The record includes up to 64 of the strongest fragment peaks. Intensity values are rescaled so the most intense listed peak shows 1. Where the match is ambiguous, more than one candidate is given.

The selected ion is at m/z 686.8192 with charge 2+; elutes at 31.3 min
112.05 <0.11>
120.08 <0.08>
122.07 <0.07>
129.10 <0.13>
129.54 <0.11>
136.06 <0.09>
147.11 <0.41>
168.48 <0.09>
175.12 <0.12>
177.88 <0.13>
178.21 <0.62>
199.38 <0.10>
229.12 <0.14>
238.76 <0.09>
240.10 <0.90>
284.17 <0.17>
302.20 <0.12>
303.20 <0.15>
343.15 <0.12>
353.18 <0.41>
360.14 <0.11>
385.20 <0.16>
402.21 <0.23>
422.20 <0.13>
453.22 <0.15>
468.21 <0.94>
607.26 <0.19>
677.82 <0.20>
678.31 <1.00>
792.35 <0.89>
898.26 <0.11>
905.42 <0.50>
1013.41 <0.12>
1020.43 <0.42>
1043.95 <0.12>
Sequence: [-17.0265]-QQLDLNAC[+57.0215]YHK, 99%
Chemical formula: C59H89N17O19S | Calculated mass: 1371.6241 Da | Mass error: -0.2 ppm | Order not fixed by the main ion series: Q1-Q2, C8-Y9
Fragment assignments: {"y1-H2O": 129.10, "y1": 147.11, "LD internal": 229.12, "b2": 240.10, "y2": 284.17, "b3": 353.18, "y7(2+)": 453.22, "b4": 468.21, "y4": 607.26, "p-H2O(2+)": 677.82, "y5": 678.31, "y6": 792.35, "y7": 905.42, "y8": 1020.43}

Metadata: Recorded for this sample: run type: standard; material: synthetic tryptic peptide pool. Fragment spectra were generated by HCD and measured on Orbitrap Fusion ETD. The sample consists of synthetic peptides.